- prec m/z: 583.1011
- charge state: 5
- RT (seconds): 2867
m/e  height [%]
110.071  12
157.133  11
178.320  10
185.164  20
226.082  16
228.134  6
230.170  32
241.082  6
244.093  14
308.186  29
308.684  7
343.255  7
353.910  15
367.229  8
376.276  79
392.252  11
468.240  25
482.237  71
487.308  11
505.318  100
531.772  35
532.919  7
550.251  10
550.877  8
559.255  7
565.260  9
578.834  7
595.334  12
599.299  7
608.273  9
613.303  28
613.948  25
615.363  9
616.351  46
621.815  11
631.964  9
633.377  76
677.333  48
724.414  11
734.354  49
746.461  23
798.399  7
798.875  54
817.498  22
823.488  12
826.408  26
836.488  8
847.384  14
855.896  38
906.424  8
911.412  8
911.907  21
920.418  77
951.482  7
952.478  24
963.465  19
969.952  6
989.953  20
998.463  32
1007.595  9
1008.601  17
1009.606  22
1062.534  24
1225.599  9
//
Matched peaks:
110.071,H immonium
226.082,int NE-H2O
228.134,int GVA
230.170,whole tag
244.093,int NE
308.186,y3-H2O^2
367.229,b1
376.276,y1
482.237,b6^2
487.308,y2-H2O
505.318,y2
531.772,b7^2
532.919,b11^3
613.303,b8^2
613.948,b13^3
615.363,y3-H2O
616.351,y3-NH3
633.377,y3
677.333,b9^2
734.354,b10^2
746.461,y4
798.875,b11^2
817.498,y5
826.408,b5
847.384,b12-NH3^2
855.896,b12^2
911.412,b13-H2O^2
911.907,b13-NH3^2
920.418,b13^2
963.465,b6
969.952,b14^2
989.953,b15-NH3^2
998.463,b15^2
1062.534,b7
1225.599,b8
First choice: (+229.16)-HIDC(+57.02)AHVYQNENEVGVAIQEK(+229.16) (confidence 0.99)
Mods: a TMT 6/10/11-plex tag on the N-terminus, carbamidomethylation on C4 and a TMT 6/10/11-plex tag on K21
Chemical formula: C120[13C]8H201N33[15N]2O40S
Calculated mass: 2910.4700 Da
Precursor mass error: -0.3 ppm
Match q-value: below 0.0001
From protein: Aldo-keto reductase family 1 member B1 (AKR1B1, P15121)
Measured neutral mass: 2910.469 Da

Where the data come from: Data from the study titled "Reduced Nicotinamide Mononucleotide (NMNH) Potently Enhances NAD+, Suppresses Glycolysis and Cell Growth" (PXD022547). The sample was taken from Homo sapiens. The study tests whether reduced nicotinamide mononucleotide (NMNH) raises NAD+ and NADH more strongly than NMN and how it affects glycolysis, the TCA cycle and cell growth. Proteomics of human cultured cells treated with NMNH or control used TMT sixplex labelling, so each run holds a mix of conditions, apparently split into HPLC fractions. Recorded for this sample: material: cultured cells. The proteins were cleaved with trypsin. Acquisition: HCD on Orbitrap Fusion Lumos.